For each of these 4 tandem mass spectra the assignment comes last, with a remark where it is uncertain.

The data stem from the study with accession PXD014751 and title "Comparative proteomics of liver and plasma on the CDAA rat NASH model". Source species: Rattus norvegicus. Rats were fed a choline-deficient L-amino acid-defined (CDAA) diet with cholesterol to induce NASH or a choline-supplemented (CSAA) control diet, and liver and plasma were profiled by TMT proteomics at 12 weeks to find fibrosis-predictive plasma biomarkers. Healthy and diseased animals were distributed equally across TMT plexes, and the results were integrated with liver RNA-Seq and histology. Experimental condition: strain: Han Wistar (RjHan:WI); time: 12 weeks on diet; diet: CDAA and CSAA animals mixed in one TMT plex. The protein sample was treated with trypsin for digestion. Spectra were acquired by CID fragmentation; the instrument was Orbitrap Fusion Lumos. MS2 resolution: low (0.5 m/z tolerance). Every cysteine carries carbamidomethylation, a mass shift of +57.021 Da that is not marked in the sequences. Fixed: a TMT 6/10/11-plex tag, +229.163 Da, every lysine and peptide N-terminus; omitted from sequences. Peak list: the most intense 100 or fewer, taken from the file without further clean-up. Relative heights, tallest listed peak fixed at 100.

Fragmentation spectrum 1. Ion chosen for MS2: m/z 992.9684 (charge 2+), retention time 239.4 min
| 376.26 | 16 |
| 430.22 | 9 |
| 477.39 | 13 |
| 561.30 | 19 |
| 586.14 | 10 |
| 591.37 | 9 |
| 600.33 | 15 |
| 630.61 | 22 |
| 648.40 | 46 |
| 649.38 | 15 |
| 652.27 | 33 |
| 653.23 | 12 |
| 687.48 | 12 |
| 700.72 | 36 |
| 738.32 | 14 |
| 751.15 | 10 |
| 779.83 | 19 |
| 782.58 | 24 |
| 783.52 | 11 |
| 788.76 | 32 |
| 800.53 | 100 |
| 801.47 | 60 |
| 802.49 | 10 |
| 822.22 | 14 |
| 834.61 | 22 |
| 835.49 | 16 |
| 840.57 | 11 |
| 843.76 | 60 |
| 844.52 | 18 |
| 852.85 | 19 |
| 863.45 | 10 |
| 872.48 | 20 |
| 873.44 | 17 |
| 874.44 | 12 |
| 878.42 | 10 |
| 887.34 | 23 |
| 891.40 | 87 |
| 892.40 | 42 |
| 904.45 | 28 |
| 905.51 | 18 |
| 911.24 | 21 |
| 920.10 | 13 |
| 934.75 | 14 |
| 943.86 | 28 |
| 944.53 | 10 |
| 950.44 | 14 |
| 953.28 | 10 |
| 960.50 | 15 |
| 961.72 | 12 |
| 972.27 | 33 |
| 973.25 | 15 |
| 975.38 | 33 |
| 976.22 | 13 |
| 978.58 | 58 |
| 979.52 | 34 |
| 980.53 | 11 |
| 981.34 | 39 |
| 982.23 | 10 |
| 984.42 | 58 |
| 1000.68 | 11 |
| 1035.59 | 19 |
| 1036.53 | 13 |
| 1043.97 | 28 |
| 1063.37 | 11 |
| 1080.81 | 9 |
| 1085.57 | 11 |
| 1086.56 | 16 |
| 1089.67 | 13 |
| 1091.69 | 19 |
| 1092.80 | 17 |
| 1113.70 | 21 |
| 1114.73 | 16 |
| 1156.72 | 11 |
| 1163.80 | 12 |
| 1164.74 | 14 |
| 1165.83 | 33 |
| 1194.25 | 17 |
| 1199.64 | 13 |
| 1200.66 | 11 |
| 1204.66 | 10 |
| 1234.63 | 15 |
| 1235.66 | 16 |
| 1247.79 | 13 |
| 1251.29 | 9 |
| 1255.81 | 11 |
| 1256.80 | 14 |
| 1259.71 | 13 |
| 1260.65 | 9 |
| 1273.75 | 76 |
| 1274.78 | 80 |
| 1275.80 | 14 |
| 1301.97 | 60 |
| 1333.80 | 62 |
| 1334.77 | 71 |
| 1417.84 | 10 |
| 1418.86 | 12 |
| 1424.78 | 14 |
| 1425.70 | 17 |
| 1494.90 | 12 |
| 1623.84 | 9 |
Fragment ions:
y5	652.27
y6 +V	751.15
y7 +A	822.22
y8 +Q	950.44
y12	1424.78
b2 +SL	430.22
b3 +M	561.30
b6 +PDV	872.48
b7 +Y	1035.59
b9 +QA	1234.63
b10 +V	1333.80
parent-H2O^2+	984.42
y5 13C	653.23
b7 13C	1036.53
Top hit: SLMPDVYQAVCEGTW
Estimated probability: 80%

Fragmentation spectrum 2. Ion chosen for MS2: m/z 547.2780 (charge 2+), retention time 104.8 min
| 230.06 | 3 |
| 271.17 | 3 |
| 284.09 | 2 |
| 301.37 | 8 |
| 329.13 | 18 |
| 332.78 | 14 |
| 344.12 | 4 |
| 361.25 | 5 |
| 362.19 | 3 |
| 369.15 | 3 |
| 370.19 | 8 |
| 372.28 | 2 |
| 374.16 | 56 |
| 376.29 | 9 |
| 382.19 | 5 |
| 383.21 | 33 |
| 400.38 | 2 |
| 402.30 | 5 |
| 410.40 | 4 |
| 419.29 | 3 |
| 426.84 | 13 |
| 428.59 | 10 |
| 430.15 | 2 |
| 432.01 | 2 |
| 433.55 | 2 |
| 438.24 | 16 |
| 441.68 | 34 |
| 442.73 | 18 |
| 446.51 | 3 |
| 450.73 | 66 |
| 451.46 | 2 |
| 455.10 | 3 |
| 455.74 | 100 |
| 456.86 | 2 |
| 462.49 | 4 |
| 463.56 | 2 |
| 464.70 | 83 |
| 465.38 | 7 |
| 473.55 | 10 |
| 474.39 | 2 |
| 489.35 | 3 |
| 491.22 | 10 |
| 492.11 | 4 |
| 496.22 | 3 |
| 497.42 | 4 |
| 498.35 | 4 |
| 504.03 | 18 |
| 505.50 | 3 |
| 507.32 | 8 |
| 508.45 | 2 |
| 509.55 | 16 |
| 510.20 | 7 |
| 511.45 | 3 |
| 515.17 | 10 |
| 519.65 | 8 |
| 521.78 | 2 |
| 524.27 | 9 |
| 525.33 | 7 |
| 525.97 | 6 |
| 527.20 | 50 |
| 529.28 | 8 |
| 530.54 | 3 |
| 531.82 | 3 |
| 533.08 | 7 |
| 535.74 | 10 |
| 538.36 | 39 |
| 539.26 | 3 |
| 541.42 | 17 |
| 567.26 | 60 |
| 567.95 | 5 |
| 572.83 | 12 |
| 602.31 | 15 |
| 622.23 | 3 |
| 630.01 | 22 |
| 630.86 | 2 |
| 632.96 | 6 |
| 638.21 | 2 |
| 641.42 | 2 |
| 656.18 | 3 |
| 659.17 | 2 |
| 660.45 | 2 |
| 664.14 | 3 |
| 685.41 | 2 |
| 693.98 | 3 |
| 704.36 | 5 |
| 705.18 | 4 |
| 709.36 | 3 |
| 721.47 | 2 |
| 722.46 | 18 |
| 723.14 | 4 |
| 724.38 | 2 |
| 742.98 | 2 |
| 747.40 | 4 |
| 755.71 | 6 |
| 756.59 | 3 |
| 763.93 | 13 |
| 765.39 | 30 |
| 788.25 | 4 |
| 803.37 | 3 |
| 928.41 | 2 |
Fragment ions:
y2 +YF	329.13
y3 +T	430.15
y4 +P	527.20
y5 +E	656.18
b2 +AH	438.24
b3 +E	567.26
b4^2+ +P	332.78
b5 +T	765.39
b5^2+	383.21
b6 +Y	928.41
b6^2+	464.70
b5-H2O	747.40
parent-H2O^2+	538.36
Top hit: AHEPTYF
Estimated probability: 98%
Mass error: -2.6 ppm; Matched intensity: 33%; Taxon: Rattus norvegicus

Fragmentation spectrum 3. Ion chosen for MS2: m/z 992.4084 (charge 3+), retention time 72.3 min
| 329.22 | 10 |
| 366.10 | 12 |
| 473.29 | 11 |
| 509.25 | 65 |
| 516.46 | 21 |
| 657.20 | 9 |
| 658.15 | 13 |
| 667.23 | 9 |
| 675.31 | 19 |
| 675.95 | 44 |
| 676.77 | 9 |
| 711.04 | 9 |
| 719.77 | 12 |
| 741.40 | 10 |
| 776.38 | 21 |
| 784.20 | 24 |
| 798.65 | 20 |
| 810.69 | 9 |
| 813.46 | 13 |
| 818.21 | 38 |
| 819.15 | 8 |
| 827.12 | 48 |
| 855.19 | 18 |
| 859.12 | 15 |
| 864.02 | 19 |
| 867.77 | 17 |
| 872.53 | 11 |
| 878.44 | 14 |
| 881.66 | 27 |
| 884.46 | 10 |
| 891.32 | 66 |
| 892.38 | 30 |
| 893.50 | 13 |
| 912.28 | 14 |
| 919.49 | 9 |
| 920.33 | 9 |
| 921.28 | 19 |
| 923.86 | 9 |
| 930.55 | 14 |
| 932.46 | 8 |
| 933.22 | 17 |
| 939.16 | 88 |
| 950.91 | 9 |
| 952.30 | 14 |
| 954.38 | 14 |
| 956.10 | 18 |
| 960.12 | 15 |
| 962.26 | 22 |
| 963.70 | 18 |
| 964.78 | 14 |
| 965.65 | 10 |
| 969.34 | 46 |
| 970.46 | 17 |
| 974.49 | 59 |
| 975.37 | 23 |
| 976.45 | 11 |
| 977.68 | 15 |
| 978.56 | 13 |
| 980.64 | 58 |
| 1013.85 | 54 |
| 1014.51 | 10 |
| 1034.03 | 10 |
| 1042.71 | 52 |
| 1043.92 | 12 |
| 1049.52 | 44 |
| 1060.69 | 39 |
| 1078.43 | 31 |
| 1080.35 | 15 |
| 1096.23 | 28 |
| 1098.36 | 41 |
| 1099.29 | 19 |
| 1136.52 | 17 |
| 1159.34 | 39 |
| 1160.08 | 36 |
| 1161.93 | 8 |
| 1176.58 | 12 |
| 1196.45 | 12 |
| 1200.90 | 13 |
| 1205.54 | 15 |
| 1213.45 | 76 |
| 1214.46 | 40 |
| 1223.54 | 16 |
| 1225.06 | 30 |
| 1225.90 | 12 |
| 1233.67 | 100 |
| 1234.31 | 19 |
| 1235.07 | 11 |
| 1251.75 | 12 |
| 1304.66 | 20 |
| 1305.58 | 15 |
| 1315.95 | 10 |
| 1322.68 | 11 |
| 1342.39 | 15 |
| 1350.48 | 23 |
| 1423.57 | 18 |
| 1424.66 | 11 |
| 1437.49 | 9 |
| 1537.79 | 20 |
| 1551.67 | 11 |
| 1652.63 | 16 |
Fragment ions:
y4	509.25
y6 +CD	784.20
y7 +A	855.19
y8 +N	969.34
y9 +E	1098.36
y10 +D	1213.45
y11 +H	1350.48
y11^2+	675.95
y12 +S	1437.49
y13 +N	1551.67
y14 +T	1652.63
y14^2+	827.12
y16^2+ +SV	920.33
y17^2+ +S	963.70
y19^2+ +SA	1042.71
y22^2+ +TTD	1200.90
y23^2+ +T	1251.75
y24^2+ +E	1315.95
b2 +NE	473.29
b4 +TT	675.31
b6 +TD	891.32
b8 +SA	1049.52
b9 +S	1136.52
b10 +S	1223.54
b11 +V	1322.68
b12 +T	1423.57
b13 +N	1537.79
b15^2+ +SH	881.66
b16^2+ +D	939.16
b18^2+ +EN	1060.69
b19^2+ +A	1096.23
b21^2+ +CD	1233.67
y8-NH3	952.30
y9-H2O	1080.35
b10-H2O	1205.54
b15-H2O^2+	872.53
b5 or y13^2+	776.38
b6 13C	892.38
y8 13C	970.46
y9 13C	1099.29
y10 13C	1214.46
b12 13C	1424.66
Top hit: NETTTDSASSVTNSHDENACDSSCR with an M+1 precursor
Estimated probability: 95%
Matched intensity: 55%; Taxon: Rattus norvegicus

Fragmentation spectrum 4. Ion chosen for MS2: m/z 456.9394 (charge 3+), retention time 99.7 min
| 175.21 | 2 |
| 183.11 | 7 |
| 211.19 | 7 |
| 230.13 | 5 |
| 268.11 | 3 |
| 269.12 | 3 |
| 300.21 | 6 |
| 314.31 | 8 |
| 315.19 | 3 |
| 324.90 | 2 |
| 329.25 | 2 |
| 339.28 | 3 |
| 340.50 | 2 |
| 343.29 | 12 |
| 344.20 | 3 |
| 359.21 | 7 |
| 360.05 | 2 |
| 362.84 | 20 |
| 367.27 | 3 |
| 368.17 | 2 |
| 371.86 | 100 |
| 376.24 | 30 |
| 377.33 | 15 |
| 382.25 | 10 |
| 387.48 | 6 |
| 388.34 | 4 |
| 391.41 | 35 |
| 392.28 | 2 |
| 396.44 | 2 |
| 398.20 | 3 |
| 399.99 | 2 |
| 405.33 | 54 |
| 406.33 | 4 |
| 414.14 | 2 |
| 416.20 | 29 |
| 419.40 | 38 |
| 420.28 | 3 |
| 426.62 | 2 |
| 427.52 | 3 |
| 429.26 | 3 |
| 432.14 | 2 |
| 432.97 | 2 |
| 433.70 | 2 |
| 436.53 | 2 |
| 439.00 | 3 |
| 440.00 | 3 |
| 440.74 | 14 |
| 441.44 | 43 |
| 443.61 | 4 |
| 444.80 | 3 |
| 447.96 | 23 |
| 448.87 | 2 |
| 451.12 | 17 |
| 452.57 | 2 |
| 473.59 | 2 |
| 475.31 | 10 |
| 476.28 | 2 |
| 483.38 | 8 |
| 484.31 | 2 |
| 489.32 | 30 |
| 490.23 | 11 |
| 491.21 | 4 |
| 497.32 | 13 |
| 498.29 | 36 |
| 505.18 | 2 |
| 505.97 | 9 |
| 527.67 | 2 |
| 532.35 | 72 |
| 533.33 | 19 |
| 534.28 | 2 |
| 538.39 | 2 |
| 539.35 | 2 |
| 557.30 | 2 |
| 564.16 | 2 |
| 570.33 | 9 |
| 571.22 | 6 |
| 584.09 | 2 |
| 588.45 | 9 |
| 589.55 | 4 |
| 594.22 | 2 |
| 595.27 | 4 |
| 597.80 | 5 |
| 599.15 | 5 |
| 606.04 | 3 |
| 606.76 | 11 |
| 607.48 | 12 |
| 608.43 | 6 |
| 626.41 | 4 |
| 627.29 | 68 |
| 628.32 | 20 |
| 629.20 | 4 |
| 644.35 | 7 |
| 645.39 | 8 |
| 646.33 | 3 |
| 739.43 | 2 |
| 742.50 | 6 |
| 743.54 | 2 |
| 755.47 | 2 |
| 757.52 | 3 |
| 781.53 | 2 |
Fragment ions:
y1 +K	376.24
y2 +V	475.31
y3 +G	532.35
y4 +L	645.39
y5 +P	742.50
y5^2+	371.86
y6^2+ +H	440.74
y7^2+ +M	505.97
b3 +EMH	627.29
b3^2+	314.31
b4^2+ +P	362.84
b5^2+ +L	419.40
b6^2+ +G	447.96
parent-H2O^3+	451.12
y2 13C	476.28
y3 13C	533.33
b3 13C	628.32
y4 13C	646.33
y5 13C	743.54
Top hit: EMHPLGVK
Estimated probability: 99%
Mass error: -2.7 ppm; Matched intensity: 46%; Taxon: Rattus norvegicus